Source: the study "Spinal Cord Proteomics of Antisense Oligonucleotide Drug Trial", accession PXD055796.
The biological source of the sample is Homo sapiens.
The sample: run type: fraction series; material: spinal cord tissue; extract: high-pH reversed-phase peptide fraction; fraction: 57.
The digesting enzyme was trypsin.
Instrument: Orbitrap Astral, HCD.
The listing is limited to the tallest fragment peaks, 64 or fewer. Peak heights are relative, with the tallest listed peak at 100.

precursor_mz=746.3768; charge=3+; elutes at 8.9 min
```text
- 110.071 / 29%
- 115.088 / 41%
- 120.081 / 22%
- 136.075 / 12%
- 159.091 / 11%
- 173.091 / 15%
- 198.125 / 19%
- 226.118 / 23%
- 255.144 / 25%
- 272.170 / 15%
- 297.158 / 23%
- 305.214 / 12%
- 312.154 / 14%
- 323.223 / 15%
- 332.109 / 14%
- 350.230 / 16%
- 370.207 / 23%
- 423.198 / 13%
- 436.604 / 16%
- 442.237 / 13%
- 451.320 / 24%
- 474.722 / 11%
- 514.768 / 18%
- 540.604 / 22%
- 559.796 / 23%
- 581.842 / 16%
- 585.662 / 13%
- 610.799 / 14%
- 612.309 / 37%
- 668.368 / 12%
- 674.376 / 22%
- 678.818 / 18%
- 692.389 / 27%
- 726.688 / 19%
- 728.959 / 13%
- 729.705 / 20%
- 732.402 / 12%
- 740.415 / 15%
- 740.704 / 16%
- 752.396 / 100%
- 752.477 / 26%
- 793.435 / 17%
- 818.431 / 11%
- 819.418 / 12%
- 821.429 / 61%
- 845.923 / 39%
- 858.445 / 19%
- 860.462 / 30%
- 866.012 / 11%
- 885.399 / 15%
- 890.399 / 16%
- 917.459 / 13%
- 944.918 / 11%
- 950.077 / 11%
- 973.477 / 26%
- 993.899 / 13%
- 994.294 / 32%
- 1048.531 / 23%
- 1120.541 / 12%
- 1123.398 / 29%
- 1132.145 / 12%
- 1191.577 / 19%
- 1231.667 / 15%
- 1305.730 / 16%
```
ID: (+304.21)-GSVGSEPQAFDVFPENPR - probable, 90%
Modified residues: a TMTpro tag on the N-terminus | Elemental formula: C93[13C]7H150N24[15N]2O32 | Theoretical neutral mass: 2236.1085 Da | Mass error: +0.0 ppm | Backbone bonds with an ion: 8 of 17 | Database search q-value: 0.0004 | Protein: Proline-rich transmembrane protein 3 (PRRT3, Q5FWE3) | Position in protein: 49-66 | Taxon: Homo sapiens
Marked peaks:
```text
- 110.071 / 29% "none"
- 115.088 / 41% "none"
- 120.081 / 22% "F immonium"
- 136.075 / 12% "none"
- 159.091 / 11% "none"
- 173.091 / 15% "none"
- 198.125 / 19% "none"
- 226.118 / 23% "none"
- 255.144 / 25% "y2-NH3"
- 272.170 / 15% "y2"
- 297.158 / 23% "int. PQA"
- 305.214 / 12% "tag ion"
- 312.154 / 14% "none"
- 323.223 / 15% "none"
- 332.109 / 14% "none"
- 350.230 / 16% "none"
- 370.207 / 23% "none"
- 423.198 / 13% "none"
- 436.604 / 16% "none"
- 442.237 / 13% "none"
- 451.320 / 24% "none"
- 474.722 / 11% "none"
- 514.768 / 18% "none"
- 540.604 / 22% "none"
- 559.796 / 23% "none"
- 581.842 / 16% "none"
- 585.662 / 13% "none"
- 610.799 / 14% "none"
- 612.309 / 37% "y5"
- 668.368 / 12% "none"
- 674.376 / 22% "b5-H2O"
- 678.818 / 18% "none"
- 692.389 / 27% "b5"
- 726.688 / 19% "none"
- 728.959 / 13% "none"
- 729.705 / 20% "none"
- 732.402 / 12% "none"
- 740.415 / 15% "none"
- 740.704 / 16% "parent-NH3^3"
- 752.396 / 100% "none"
- 752.477 / 26% "none"
- 793.435 / 17% "a6"
- 818.431 / 11% "none"
- 819.418 / 12% "none"
- 821.429 / 61% "b6"
- 845.923 / 39% "none"
- 858.445 / 19% "y7"
- 860.462 / 30% "none"
- 866.012 / 11% "none"
- 885.399 / 15% "none"
- 890.399 / 16% "none"
- 917.459 / 13% "none"
- 944.918 / 11% "none"
- 950.077 / 11% "none"
- 973.477 / 26% "y8"
- 993.899 / 13% "none"
- 994.294 / 32% "none"
- 1048.531 / 23% "none"
- 1120.541 / 12% "y9"
- 1123.398 / 29% "none"
- 1132.145 / 12% "none"
- 1191.577 / 19% "y10"
- 1231.667 / 15% "none"
- 1305.730 / 16% "none"
```